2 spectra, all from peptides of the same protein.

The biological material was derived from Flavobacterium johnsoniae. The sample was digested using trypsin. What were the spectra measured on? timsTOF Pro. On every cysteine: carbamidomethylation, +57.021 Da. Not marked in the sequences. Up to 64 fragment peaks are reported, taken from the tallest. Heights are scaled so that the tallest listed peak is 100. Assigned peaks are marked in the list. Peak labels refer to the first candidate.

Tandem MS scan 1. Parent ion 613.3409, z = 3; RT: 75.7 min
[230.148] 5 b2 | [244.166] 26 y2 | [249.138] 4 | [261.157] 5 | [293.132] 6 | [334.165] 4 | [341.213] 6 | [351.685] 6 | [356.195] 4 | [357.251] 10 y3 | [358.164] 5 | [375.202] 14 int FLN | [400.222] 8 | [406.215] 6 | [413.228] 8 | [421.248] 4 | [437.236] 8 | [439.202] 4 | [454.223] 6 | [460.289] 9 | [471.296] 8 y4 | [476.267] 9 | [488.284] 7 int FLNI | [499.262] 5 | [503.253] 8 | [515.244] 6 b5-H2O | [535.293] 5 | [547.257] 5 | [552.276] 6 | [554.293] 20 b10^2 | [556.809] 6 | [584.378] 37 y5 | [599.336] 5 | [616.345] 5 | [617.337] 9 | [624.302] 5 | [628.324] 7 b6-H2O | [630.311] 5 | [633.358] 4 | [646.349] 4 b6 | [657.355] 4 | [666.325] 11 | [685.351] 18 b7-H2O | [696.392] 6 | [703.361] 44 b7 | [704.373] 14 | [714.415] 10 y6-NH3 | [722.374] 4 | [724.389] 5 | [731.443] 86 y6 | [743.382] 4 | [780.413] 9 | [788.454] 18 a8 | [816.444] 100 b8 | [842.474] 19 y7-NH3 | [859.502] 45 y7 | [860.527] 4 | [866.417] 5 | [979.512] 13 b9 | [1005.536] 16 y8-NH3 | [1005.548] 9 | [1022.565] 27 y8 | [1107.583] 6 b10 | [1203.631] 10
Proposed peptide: TKTDSLGIYQFLNIPK
Match probability: 0.99
Next best: none

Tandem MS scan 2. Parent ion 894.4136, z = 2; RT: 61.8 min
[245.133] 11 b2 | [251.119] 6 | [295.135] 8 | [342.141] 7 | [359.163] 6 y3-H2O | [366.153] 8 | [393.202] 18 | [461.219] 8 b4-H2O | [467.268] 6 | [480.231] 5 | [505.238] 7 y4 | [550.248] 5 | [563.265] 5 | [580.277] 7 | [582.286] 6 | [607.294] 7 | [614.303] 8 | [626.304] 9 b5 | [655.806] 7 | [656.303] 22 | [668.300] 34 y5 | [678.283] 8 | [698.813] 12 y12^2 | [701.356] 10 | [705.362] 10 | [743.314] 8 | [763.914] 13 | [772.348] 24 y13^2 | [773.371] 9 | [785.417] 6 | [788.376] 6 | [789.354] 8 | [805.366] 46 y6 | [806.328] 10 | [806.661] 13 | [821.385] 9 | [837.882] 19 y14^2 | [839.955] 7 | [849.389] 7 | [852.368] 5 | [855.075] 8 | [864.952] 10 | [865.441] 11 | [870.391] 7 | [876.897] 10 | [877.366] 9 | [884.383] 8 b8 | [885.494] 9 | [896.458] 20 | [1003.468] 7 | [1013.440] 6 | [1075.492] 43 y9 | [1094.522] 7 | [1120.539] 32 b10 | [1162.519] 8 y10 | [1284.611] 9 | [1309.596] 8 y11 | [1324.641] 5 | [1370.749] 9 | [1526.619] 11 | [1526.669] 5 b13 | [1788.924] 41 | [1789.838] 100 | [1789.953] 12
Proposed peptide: LMFSFSGNVHYQDSR
Match probability: 0.99
Next best: none

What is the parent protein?
Outer membrane receptor for ferrienterochelin and colicins (SAMN05444388_108106, A0A1M5RDD6).

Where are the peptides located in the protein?
TKTDSLGIYQFLNIPK (46-61), LMFSFSGNVHYQDSR (360-374).

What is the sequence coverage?
31 of 750 residues; coverage 4%.